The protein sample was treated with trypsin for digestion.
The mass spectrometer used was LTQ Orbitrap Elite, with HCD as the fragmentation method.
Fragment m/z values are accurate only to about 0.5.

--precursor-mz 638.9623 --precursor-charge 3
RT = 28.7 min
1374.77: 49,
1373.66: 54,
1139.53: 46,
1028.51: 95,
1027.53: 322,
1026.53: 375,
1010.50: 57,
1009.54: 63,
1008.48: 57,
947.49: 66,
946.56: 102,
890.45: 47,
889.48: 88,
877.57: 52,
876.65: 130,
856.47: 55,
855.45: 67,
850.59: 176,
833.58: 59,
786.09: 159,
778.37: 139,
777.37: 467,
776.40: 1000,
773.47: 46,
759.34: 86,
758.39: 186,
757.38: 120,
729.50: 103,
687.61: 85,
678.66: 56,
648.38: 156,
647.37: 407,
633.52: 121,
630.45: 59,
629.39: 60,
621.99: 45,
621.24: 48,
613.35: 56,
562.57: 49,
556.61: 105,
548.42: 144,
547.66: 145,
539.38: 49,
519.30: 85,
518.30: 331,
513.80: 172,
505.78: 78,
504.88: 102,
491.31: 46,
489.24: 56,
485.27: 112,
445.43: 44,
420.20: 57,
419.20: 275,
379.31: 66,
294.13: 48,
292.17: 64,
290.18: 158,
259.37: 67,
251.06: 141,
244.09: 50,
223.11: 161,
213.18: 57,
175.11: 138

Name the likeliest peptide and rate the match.
YSYKPDTNGIEEVEDR, probability 0.99

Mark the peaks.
{"y1": 175.11, "y2": 290.18, "y3": 419.20, "y4": 518.30, "y5": 647.37, "y6": 776.40, "y7": 889.48, "y7++": 445.43, "y8": 946.56, "y12": 1373.66, "y12++": 687.61, "y15++": 876.65, "b2": 251.06, "b7": 855.45, "b8++": 485.27, "b9": 1026.53, "b9++": 513.80, "b10": 1139.53, "y5-H2O": 629.39, "y6-H2O": 758.39, "b5-H2O": 621.24, "b9-H2O": 1008.48, "b9-NH3": 1009.54, "b9-H2O++": 504.88, "a2": 223.11, "y3 13C": 420.20, "y4 13C": 519.30, "y5 13C": 648.38, "y6 13C": 777.37, "y7 13C": 890.45, "y8 13C": 947.49, "y12 13C": 1374.77}

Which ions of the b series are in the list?
b2, b7, b8, b9 and b10.